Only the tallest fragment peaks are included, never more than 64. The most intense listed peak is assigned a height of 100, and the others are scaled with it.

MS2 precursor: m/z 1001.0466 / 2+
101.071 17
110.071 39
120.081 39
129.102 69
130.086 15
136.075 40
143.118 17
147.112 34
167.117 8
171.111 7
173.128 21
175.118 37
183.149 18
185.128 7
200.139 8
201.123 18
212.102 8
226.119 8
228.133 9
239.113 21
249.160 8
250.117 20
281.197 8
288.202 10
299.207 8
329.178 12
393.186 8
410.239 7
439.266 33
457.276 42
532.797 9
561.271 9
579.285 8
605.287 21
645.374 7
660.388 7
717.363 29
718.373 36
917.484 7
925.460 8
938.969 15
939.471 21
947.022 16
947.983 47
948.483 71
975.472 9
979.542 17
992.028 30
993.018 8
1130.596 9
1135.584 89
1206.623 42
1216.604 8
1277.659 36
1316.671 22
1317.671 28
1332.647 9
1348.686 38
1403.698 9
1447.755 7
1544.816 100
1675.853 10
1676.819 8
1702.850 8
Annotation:
mz,ion
175.118,y1
288.202,y2
1135.584,y11
1206.623,y12
1277.659,y13
1348.686,y14
1447.755,y15
1544.816,y16
200.139,b2
299.207,b3
457.276,b5
281.197,b3-H2O
439.266,b5-H2O
226.119,internal APG
228.133,internal AVG
329.178,internal AVGT
410.239,internal PVAAA
120.081,F immonium
Leading candidate: KAVGTPVAAAPSSGFAPGFLR
Estimated confidence: 0.99
Modified residues: none; Molecular formula: C92H145N25O25; Calculated monoisotopic mass: 2000.0843 Da; Error: -2.8 ppm; From protein: mRNA decay activator protein ZFP36L2 (ZFP36L2, P47974); Residues: 34-54; Measured neutral mass: 2000.079 Da; Residues whose order the peaks leave open: K1-A2, G4-T5, P11-F19

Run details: Sample from Homo sapiens. Recorded for this sample: run type: fraction series; strain: HCCLM3; material: cells; health: hepatocellular carcinoma; method: Q Exactive, data-dependent LC-MS/MS. Ions fragmented via HCD.